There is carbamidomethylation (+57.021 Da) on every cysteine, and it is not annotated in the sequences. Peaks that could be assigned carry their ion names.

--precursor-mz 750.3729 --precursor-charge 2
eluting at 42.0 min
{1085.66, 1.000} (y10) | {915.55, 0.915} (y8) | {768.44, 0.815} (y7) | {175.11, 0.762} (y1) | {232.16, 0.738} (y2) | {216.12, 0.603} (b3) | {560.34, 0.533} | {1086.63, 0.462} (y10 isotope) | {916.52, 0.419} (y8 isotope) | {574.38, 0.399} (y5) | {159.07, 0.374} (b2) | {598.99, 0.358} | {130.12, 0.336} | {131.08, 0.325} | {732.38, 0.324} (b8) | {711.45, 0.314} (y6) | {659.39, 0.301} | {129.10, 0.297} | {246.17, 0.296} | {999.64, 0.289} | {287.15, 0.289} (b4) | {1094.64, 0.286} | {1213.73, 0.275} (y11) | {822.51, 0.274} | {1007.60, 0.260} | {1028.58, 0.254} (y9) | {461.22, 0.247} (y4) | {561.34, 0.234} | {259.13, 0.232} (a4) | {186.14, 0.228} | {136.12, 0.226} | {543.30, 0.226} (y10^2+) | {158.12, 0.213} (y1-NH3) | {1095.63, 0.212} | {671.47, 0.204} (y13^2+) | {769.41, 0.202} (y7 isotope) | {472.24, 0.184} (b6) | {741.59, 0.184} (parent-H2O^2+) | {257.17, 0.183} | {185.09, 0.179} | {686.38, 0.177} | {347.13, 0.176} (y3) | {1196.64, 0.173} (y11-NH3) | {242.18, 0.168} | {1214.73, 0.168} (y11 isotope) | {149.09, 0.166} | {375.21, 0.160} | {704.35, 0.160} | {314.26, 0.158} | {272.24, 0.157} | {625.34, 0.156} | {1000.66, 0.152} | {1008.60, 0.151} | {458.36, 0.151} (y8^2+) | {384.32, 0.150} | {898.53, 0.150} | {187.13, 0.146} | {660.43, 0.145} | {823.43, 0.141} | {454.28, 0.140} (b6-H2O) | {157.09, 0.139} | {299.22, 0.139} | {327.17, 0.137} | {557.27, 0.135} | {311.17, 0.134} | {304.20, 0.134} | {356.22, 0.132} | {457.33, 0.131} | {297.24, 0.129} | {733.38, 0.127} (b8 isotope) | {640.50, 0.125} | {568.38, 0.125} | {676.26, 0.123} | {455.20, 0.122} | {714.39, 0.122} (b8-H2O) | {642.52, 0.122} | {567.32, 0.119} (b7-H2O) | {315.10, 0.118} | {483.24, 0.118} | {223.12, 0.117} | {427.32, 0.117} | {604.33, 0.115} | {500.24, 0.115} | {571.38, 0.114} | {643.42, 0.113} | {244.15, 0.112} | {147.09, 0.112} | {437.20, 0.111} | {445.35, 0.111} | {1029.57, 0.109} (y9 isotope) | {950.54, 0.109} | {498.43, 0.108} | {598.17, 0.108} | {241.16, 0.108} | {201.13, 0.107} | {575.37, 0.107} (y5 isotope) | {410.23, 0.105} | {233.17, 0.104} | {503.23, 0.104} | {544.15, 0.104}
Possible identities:
  SAGAQGLFGHLNDGR 99%
Monoisotopic mass: 1498.7277 Da; Precursor mass error: +2.4 ppm; Cleavages seen: 13 of 14; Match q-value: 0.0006; Protein: fructose-bisphosphatase (Tb09.211.0540, Q38EA4); Residues: 47-61; Taxon: Trypanosoma brucei

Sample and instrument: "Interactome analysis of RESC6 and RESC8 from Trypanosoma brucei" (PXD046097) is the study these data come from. Species sampled: Trypanosoma brucei. The sample was digested using trypsin. Fragmentation by HCD; spectra measured on Orbitrap Fusion Lumos. Fragment tolerance: 0.5 m/z.